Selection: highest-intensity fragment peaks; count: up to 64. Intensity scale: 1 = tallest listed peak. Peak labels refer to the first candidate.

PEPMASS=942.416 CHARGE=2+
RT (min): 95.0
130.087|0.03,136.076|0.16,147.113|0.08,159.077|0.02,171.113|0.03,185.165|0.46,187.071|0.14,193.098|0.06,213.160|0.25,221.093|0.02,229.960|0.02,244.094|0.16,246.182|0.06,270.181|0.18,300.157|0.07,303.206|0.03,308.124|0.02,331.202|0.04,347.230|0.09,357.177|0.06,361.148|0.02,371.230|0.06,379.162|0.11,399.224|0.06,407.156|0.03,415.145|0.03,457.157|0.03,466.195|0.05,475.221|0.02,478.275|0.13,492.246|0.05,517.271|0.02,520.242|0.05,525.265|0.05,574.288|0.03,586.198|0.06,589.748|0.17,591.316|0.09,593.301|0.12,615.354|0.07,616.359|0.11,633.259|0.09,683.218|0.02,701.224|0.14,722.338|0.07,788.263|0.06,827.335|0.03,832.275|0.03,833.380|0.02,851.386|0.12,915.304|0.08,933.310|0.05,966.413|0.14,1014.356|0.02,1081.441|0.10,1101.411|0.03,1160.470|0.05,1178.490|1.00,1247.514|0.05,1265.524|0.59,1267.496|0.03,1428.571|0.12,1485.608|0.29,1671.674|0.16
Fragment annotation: y1 147.113, y2 246.182, y3 347.230, y4 478.275, y5 593.301, y6 722.338, y7 851.386, y8 966.413, y9 1081.441, y10 1178.490, y10 2+ 589.748, y11 1265.524, y11 2+ 633.259, y12 1428.571, y13 1485.608, y15 1671.674, b2 213.160, b3 270.181, b4 399.224, y1-NH3 130.087, y7-H2O 833.380, y10-H2O 1160.470, y11-H2O 1247.514, y15-H2O 2+ 827.335, a2 185.165, a4 371.230, internal GE-CO 159.077, internal LG 171.113, internal GE 187.071, internal GY-CO 193.098, internal GY 221.093, internal GEG 244.094, internal LGE 300.157, internal GYS 308.124, internal LGEG 357.177, internal GEGY 407.156, internal SPDD 415.145, internal PDDE 457.157, internal PDDEE 586.198, internal PDDEED 701.224, imm. Y 136.076
Peptide call: VLGEGYSPDDEEDMTVK
Reliability: high, 99%
Formula: C79H122N18O33S
Theoretical neutral mass: 1882.8142 Da
Intensity explained: 84%
Bonds covered: 15 of 16

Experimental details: The digest was prepared with trypsin. The instrument used was Q Exactive.